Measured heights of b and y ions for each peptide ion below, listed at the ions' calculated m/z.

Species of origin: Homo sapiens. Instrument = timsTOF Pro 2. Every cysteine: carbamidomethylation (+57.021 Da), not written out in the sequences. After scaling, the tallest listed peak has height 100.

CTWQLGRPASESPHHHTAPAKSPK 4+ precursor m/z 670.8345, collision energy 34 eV
[262.086, 81] b2
[331.198, 44] y3
[448.165, 43] b3
[451.719, 100] b7^2
[468.767, 63] y9^2
[530.330, 70] y5
[576.224, 63] b4
[605.826, 74] y11^2
[627.382, 28] y6
[654.352, 58] y12^2
[697.868, 65] y13^2
[698.420, 62] y7
[746.329, 7] b6
[762.389, 53] y14^2
[799.467, 42] y8
[805.905, 88] y15^2
[872.902, 47] b15^2
[889.950, 67] y17^2
[902.430, 41] b7
[936.526, 43] y9
[1070.520, 59] b9
[1111.519, 40] b20^2
[1210.644, 28] y11
[1373.627, 40] b12

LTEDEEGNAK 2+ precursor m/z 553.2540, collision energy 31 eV
[215.139, 22] b2
[218.150, 49] y2
[344.182, 28] b3
[389.214, 36] y4
[459.209, 31] b4
[518.257, 36] y5
[647.299, 40] y6
[717.294, 30] b6
[762.326, 74] y7
[774.315, 45] b7
[888.358, 8] b8
[891.369, 100] y8
[992.417, 32] y9

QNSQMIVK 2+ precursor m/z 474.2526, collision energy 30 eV
[246.181, 32] y2
[458.199, 39] b4
[490.306, 74] y4
[618.364, 42] y5
[705.396, 100] y6
[819.439, 33] y7

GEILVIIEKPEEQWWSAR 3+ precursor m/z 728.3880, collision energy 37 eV
[300.155, 57] b3
[333.188, 90] y3
[413.239, 52] b4
[512.308, 14] b5
[519.267, 42] y4
[594.775, 97] y9^2
[625.392, 35] b6
[658.823, 61] y10^2
[705.347, 38] y5
[723.344, 48] y11^2
[738.476, 37] b7
[779.886, 39] y12^2
[833.405, 47] y6
[836.428, 100] y13^2
[867.519, 8] b8
[885.962, 59] y14^2
[942.504, 85] y15^2
[962.448, 39] y7
[999.046, 38] y16^2
[1092.666, 40] b10
[1188.543, 40] y9
[1316.638, 38] y10
[1445.681, 30] y11

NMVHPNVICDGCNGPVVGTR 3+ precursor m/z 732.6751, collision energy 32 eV
[276.167, 35] y2
[314.692, 56] y6^2
[333.188, 100] y3
[343.203, 23] y7^2
[345.159, 13] b3
[396.695, 22] b7^2
[400.225, 27] y8^2
[432.257, 57] y4
[453.237, 18] b8^2
[480.240, 31] y9^2
[482.218, 15] b4
[508.751, 26] y10^2
[531.325, 16] y5
[533.252, 27] b9^2
[566.264, 9] y11^2
[579.271, 11] b5
[590.766, 36] b10^2
[619.276, 60] b11^2
[628.378, 65] y6
[646.280, 45] y12^2
[685.399, 77] y7
[693.314, 14] b6
[699.292, 28] b12^2
[702.822, 18] y13^2
[756.313, 20] b13^2
[784.824, 23] b14^2
[792.382, 80] b7
[799.442, 78] y8
[833.350, 20] b15^2
[857.904, 22] y16^2
[882.884, 21] b16^2
[905.466, 19] b8
[926.433, 19] y17^2
[932.419, 19] b17^2
[959.473, 29] y9
[960.929, 21] b18^2
[975.967, 16] y18^2
[1016.494, 16] y10
[1065.497, 29] b9
[1131.521, 30] y11
[1180.524, 16] b10
[1237.545, 22] b11
[1291.552, 10] y12
[1397.576, 14] b12
[1404.636, 12] y13
[1511.619, 16] b13
[1568.640, 2] b14

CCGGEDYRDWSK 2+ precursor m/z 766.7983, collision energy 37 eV
[420.224, 99] y3
[564.154, 75] b5
[691.352, 100] y5
[842.244, 89] b7
[969.442, 72] y7
[1113.372, 49] b9
[1212.528, 61] y10
[1299.452, 48] b10
[1386.484, 74] b11

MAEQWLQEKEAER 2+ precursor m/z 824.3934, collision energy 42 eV
[332.127, 39] b3
[375.199, 99] y3
[460.186, 56] b4
[504.241, 78] y4
[632.336, 29] y5
[646.265, 35] b5
[759.349, 21] b6
[761.379, 100] y6
[887.408, 7] b7
[889.437, 30] y7
[1002.521, 47] y8
[1016.451, 45] b8
[1188.601, 41] y9
[1273.588, 7] b10
[1316.659, 30] y10
[1445.702, 16] y11
[1516.739, 44] y12

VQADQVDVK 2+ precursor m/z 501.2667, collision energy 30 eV
[228.134, 33] b2
[246.181, 28] y2
[299.171, 35] b3
[361.208, 30] y3
[414.198, 38] b4
[460.277, 16] y4
[588.335, 34] y5
[703.362, 27] y6
[756.352, 29] b7
[774.399, 100] y7
[902.458, 14] y8